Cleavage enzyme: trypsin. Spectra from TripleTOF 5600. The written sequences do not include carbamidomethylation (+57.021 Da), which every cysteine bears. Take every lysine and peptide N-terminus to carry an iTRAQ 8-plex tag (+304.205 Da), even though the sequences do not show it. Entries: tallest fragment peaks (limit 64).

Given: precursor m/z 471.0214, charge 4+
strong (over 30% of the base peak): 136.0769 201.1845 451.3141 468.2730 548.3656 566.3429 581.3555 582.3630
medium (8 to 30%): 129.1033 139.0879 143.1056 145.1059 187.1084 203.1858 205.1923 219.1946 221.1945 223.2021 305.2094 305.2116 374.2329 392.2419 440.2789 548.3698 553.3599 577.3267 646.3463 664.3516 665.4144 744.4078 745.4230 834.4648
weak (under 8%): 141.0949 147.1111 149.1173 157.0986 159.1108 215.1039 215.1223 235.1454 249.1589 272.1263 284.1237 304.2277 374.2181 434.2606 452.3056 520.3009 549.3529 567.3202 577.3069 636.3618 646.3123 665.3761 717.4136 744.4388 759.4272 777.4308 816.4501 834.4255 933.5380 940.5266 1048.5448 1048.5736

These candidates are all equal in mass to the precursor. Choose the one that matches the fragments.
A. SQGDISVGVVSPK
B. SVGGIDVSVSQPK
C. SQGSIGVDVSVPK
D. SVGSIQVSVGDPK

C = SQGSIGVDVSVPK. Ion types: b and y; matched: 7 for A, 4 for B, 11 for C and 5 for D.

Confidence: 0.90
Marked peaks:
305.2094,tag ion
392.2419,b1
451.3141,y1
520.3009,b2
548.3698,y2
577.3267,b3
636.3618,a4
646.3463,b4-H2O
664.3516,b4
745.4230,y12^2
759.4272,b5-H2O
777.4308,b5
816.4501,b6-H2O
834.4648,b6
933.5380,b7
1048.5448,b8